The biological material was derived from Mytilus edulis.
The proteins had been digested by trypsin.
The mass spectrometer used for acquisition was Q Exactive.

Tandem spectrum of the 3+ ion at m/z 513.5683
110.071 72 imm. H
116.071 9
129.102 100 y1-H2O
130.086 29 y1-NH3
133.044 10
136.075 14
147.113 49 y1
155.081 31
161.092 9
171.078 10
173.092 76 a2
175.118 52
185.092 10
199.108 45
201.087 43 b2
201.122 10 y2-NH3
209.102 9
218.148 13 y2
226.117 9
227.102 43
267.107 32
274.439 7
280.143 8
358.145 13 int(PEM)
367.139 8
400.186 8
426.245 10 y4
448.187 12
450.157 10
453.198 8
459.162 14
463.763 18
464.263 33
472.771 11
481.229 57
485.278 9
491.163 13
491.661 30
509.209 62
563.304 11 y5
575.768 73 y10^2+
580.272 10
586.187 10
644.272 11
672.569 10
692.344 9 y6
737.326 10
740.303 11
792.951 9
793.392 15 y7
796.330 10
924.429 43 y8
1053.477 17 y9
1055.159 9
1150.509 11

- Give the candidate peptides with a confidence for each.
  AESTPEMTEHAHAK
Match confidence: 99%

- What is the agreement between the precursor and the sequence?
  Since the calculated m/z is 513.5683, the error works out to 0.0 ppm.

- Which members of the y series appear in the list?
  y1, y2, y4, y5, y6, y7, y8, y9 and y10.

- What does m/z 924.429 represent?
  Ion y8 is the peak at m/z 924.429: the last 8 residues (MTEHAHAK), charge 1+.